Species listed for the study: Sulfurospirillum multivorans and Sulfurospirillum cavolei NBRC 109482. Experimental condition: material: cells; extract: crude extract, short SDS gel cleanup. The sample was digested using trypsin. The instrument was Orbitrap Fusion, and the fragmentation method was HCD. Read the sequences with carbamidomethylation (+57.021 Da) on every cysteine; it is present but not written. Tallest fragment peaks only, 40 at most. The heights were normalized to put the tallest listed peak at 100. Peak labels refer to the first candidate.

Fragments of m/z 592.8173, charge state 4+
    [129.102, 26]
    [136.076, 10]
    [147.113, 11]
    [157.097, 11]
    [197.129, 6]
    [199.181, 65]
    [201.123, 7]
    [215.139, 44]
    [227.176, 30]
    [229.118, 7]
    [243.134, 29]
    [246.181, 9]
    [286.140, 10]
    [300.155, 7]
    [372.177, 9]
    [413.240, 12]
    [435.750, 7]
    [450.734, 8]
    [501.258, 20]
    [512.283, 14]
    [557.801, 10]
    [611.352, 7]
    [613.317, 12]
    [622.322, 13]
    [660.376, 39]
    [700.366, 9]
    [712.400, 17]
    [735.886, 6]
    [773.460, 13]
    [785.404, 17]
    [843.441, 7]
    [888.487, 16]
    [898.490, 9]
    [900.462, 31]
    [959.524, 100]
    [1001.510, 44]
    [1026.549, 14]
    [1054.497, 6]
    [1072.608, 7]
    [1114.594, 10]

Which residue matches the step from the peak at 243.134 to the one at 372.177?
Difference 129.043, in line with glutamate (E) (residue mass 129.043).

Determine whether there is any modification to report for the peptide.
Negative.

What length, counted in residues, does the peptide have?
Number of residues: 22.

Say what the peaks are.
y1 147.113, y2 246.181, y4 512.283, y5 611.352, y6 712.400, y7 843.441, y8 900.462, y8++ 450.734, y9 1001.510, y9++ 501.258, y10 1114.594, y10++ 557.801, y11++ 622.322, y13++ 700.366, y14++ 735.886, b2 243.134, b3 372.177, b7 785.404, b8 898.490, b10 1026.549, y1-H2O 129.102, y11-H2O++ 613.317, a2 215.139, int. GV 157.097, int. TV 201.123, int. EV 229.118, int. GVE 286.140, int. DAL 300.155

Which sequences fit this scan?
LEEVKDALAGVEITGMTVHEVK (0.99)
Looks chimeric with: IIADIPALMTK/2 at m/z 593.35, with b2 227.176, b4 413.240, y6 660.376, y7 773.460, y8 888.487, y9 959.524, y10 1072.608